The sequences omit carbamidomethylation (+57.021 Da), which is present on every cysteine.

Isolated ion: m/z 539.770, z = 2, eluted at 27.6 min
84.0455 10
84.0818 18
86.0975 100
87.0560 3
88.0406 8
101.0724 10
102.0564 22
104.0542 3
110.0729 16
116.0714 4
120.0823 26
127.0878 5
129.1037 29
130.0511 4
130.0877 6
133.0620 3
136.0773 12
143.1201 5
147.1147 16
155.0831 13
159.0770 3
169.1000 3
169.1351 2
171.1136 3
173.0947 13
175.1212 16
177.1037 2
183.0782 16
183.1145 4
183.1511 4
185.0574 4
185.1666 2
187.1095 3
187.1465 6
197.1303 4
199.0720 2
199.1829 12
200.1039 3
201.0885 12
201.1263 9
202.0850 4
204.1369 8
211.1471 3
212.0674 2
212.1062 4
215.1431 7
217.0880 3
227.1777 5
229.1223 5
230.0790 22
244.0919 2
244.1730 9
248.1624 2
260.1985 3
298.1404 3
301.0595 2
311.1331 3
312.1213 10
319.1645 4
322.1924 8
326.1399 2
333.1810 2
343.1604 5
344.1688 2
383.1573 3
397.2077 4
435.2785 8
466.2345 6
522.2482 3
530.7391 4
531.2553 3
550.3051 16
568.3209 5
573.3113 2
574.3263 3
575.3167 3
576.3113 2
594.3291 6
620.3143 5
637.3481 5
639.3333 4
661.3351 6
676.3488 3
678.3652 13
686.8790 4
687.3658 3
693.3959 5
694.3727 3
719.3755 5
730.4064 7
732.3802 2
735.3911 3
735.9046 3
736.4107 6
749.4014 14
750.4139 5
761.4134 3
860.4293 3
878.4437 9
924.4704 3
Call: EAEAQDLFR
ID confidence: very high, 99%
Not ruled out: none close
Modified residues: none
Elemental formula: C46H71N13O17
Theoretical neutral mass: 1077.5091 Da
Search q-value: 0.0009
Protein: EH domain-containing protein 4 (EHD4, Q9H223)
Position in protein: 275-283
Species: Homo sapiens
Neutral mass: 1077.525 Da
Fragment annotation: L/I immonium at 86.10, F immonium at 120.08, a1 at 102.06, y1 at 175.12, y4 at 550.31, b2-H2O at 183.08, y6 at 749.40, y5 at 678.37, a2 at 173.09, b2 at 201.09, b3-H2O at 312.12, E-H2O immonium at 84.05, Q immonium at 101.07, int DL-CO at 201.13, y7 at 878.44, y2 at 322.19, D immonium at 88.04, y3 at 435.28, y8-H2O^2 at 466.23, y5-NH3 at 661.34, int DL at 229.12, int AQ at 200.10, precursor-NH3^2 at 531.26, y7-H2O at 860.43, b4-H2O at 383.16, y6-NH3 at 732.38

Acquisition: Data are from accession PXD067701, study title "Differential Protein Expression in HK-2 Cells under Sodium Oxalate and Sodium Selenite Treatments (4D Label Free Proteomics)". The biological material was derived from Homo sapiens. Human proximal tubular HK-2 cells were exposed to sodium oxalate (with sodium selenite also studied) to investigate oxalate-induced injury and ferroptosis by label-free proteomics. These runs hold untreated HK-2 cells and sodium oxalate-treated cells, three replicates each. Sample conditions: strain: HK-2; material: cells; treatment: sodium oxalate. Digestion: trypsin. Spectra were recorded on Q Exactive using HCD fragmentation.